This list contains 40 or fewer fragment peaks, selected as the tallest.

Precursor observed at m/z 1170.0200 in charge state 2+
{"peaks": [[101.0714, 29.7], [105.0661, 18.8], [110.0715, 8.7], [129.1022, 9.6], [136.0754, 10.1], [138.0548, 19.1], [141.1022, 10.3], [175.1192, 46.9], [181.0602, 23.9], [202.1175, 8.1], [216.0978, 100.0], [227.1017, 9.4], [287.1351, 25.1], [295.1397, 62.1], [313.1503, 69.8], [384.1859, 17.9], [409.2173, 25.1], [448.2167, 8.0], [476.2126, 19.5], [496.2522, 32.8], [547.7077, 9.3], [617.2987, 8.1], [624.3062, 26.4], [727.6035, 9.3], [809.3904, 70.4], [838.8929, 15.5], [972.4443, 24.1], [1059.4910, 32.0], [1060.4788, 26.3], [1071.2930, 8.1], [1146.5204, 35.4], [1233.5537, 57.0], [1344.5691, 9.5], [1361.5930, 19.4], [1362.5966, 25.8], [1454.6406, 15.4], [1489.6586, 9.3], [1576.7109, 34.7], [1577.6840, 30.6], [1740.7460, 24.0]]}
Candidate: SQAPSQYSQQSSSYGQQSSFR with an M+1 precursor
ID confidence: 70%
Next best: SQAPSQYSQQ(+0.98)SSSYGQQSSFR (10%); SQAPSQYSQ(+0.98)QSSSYGQQSSFR (5%)
From protein: RNA-binding protein EWS (EWSR1, Q01844) | Protein positions: 248-268 | Species: Homo sapiens | Neutral mass: 2338.025 Da (M+1 peak)
Assignments, assuming the first: {"101.0714": "imm(Q)", "136.0754": "imm(Y)", "175.1192": "y1", "216.0978": "b2", "287.1351": "b3", "295.1397": "internal PSQ-H2O", "313.1503": "internal PSQ", "384.1859": "b4", "409.2173": "y3", "476.2126": "internal PSQY", "496.2522": "y4", "624.3062": "y5", "809.3904": "y7", "972.4443": "y8", "1059.4910": "y9", "1146.5204": "y10", "1233.5537": "y11", "1344.5691": "y12-NH3", "1361.5930": "y12", "1362.5966": "y12 iso1", "1489.6586": "y13", "1576.7109": "y14"}

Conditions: Sample source (organism): Homo sapiens. Sample details: material: peripheral blood mononuclear cells; treatment: inflammatory stimulation plus dexamethasone; extract: nuclear proteins; method: Q Exactive LC-MS/MS. Fragmentation was done with HCD.